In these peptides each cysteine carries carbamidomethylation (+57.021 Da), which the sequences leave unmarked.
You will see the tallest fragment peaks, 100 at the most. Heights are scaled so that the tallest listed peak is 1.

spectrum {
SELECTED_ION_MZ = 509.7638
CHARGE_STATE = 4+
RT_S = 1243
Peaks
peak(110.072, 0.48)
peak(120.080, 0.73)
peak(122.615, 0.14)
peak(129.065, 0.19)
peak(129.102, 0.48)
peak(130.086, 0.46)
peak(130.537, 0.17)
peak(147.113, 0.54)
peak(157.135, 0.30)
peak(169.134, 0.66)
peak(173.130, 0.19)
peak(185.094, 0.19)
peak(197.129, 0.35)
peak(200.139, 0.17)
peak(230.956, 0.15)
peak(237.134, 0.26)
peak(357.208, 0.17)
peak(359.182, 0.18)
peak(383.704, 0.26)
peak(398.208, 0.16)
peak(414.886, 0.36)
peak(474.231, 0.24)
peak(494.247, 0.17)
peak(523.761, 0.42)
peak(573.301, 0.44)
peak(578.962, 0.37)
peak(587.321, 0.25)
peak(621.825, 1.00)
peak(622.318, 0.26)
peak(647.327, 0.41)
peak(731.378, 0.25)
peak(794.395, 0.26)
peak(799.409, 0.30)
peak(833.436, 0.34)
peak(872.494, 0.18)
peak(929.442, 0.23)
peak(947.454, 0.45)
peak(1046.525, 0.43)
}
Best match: TTVHHAFPVVTENRGNEK [confident]
Error: +1.3 ppm
Explained intensity: 73%
Bond coverage: 9 of 17
Order taken from the database: T1-V3, H5-A6, T11-E12, N13-E17
Ions assigned: 147.113: y1 | 359.182: y6^2+ | 947.454: y8 | 474.231: y8^2+ | 1046.525: y9 | 523.761: y9^2+ | 573.301: y10^2+ | 621.825: y11^2+ | 414.886: y11^3+ | 799.409: y14^2+ | 578.962: y15^3+ | 647.327: b6 | 794.395: b7 | 129.102: y1-18 | 130.086: y1-17 | 929.442: y8-18 | 185.094: b2-18 | 169.134: int(PV-28) | 197.129: int(PV) | 237.134: int(VH) | 110.072: immonium H | 120.080: immonium F

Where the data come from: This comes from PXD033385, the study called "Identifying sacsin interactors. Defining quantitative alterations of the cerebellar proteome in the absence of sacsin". Species listed for the study: Homo sapiens and Mus musculus. Protease for the digest: trypsin. Fragmentation method: HCD.